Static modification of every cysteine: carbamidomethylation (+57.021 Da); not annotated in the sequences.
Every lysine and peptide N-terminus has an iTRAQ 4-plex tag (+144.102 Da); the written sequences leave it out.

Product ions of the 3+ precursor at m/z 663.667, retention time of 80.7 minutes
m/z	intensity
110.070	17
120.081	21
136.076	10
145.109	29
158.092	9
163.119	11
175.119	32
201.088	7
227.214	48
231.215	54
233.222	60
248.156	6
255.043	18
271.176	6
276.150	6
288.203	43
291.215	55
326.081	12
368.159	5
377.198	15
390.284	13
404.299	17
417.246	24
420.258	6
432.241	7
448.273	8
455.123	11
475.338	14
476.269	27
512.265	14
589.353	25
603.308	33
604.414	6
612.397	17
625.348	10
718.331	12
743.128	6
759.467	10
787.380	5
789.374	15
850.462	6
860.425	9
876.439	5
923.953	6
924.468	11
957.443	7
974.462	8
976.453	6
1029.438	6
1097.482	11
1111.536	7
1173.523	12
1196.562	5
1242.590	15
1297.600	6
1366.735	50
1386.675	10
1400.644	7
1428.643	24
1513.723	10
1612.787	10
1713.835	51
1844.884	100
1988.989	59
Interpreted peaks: no assignments
Candidates, best first: no reliable match

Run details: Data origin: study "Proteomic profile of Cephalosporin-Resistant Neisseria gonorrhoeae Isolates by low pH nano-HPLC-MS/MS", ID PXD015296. This one is from Neisseria gonorrhoeae. Sample details: material: cells; medium: GC agar; time: 20 h growth; extract: whole-cell lysate, tryptic peptides; itraq channels: reference strain ATCC 49226 (114) and three cephalosporin-resistant clinical isolates (115, 116, 117). The protein sample was treated with trypsin for digestion. Tandem mass spectra were obtained on Q Exactive.